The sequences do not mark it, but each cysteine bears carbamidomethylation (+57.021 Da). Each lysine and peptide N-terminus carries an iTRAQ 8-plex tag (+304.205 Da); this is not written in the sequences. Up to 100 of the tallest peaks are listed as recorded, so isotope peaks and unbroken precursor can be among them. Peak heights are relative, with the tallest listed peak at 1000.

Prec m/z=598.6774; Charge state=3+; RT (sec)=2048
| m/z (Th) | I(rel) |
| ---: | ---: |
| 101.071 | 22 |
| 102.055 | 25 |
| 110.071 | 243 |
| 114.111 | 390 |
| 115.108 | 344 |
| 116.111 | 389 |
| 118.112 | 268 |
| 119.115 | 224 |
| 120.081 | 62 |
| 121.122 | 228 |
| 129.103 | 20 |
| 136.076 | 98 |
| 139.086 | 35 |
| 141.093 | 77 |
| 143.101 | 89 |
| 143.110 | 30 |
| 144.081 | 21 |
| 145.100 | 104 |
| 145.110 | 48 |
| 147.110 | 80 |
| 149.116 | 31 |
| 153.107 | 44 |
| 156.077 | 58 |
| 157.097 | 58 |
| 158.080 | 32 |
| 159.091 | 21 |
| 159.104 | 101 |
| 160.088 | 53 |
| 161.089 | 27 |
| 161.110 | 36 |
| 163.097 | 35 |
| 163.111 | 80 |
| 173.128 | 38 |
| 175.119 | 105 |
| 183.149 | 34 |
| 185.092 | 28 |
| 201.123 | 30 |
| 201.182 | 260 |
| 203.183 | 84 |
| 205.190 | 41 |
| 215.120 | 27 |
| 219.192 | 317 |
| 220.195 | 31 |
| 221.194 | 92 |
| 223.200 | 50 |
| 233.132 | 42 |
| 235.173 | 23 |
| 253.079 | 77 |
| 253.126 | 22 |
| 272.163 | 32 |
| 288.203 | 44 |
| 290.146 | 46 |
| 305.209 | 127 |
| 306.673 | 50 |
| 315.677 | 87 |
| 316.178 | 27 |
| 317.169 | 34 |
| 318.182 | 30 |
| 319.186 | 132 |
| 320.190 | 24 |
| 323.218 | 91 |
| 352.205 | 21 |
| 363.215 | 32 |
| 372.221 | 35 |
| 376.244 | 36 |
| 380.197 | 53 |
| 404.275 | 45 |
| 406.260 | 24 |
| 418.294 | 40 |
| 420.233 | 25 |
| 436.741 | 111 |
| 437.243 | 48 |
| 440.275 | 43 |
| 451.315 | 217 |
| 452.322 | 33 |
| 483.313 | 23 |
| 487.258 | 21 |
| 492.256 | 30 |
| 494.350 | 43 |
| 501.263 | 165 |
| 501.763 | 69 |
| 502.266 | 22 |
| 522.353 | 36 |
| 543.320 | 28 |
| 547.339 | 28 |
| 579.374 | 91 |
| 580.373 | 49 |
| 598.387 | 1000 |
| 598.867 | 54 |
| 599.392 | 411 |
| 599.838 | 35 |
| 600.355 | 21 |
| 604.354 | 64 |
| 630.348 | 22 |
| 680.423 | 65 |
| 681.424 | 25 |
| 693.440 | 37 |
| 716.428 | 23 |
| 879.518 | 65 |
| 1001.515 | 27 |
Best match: THSLEELTGAK - 99%
Mods: only the fixed ones; Theoretical neutral mass: 1793.0144 Da; Matched intensity: 40%; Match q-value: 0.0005; Source protein: Putative transport and Golgi organization protein 1 (C7M84_009288, A0A3R7QMM2); Location: 1031-1041; Protein's organism: Penaeus vannamei; Peptide ends: one end was not made by the enzyme; Residues whose order the peaks leave open: none
Explained peaks: [(114.111, "reporter"), (116.111, "reporter"), (115.108, "reporter"), (118.112, "reporter"), (110.071, "immonium H"), (121.122, "reporter"), (119.115, "reporter"), (451.315, "y1"), (501.263, "b6++"), (436.741, "b5++"), (579.374, "y3"), (315.677, "b3++"), (501.763, "b6++ 13C"), (680.423, "y4"), (306.673, "b3-H2O++"), (580.373, "y3 13C"), (437.243, "b5++ 13C"), (522.353, "y2"), (372.221, "b4++"), (452.322, "y1 13C"), (272.163, "b2++"), (363.215, "b4-H2O++"), (492.256, "b6-H2O++"), (543.320, "b2"), (1001.515, "b6"), (316.178, "b3++ 13C"), (102.055, "immonium E"), (681.424, "y4 13C"), (406.260, "b1"), (502.266, "b6++ 13C2"), (630.348, "b3")]

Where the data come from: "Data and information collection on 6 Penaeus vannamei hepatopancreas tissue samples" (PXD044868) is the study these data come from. This one is from Penaeus vannamei. Sample details: material: hepatopancreas; treatment: white spot syndrome virus infection; time: 12 h post infection. enzyme=trypsin. Recorded on Q Exactive HF.